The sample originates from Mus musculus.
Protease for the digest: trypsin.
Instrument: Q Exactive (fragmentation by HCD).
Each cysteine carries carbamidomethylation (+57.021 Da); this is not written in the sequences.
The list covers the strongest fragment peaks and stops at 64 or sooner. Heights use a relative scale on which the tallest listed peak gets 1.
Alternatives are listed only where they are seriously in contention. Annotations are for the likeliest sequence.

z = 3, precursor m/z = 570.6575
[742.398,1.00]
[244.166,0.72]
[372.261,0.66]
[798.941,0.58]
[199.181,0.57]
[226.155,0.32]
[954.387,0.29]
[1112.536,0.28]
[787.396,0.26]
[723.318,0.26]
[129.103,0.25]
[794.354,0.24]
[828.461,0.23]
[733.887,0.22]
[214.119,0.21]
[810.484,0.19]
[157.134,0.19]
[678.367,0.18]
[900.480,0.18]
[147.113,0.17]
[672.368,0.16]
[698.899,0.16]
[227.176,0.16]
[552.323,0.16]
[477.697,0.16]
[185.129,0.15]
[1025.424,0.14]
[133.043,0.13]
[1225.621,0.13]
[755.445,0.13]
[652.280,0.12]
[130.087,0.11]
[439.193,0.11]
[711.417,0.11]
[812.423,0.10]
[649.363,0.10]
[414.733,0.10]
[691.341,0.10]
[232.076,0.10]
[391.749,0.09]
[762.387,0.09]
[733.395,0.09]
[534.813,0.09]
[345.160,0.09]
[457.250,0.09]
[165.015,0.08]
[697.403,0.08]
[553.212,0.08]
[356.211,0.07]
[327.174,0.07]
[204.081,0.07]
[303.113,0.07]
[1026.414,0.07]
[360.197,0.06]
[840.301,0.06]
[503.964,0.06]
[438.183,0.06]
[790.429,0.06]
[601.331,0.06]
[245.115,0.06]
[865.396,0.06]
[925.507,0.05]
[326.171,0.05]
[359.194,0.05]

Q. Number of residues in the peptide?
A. Length: 15 residues.

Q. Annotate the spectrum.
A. 147.113: y1 | 372.261: y3 | 601.331: y5 | 672.368: y6 | 787.396: y7 | 900.480: y8 | 678.367: y12(2+) | 742.398: y13(2+) | 798.941: y14(2+) | 227.176: b2 | 711.417: b6 | 356.211: b6(2+) | 810.484: b7 | 129.103: y1-18 | 130.087: y1-17 | 733.395: y13-18(2+) | 733.887: y13-17(2+) | 790.429: y14-17(2+) | 199.181: a2 | 226.155: internal PK

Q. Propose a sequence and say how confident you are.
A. ILQERAVLDANDPKK, probability 0.98

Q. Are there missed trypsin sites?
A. 2 left uncut: after R5 and K14.

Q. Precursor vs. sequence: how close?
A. Theoretical m/z 570.6563; mass error +2.0 ppm.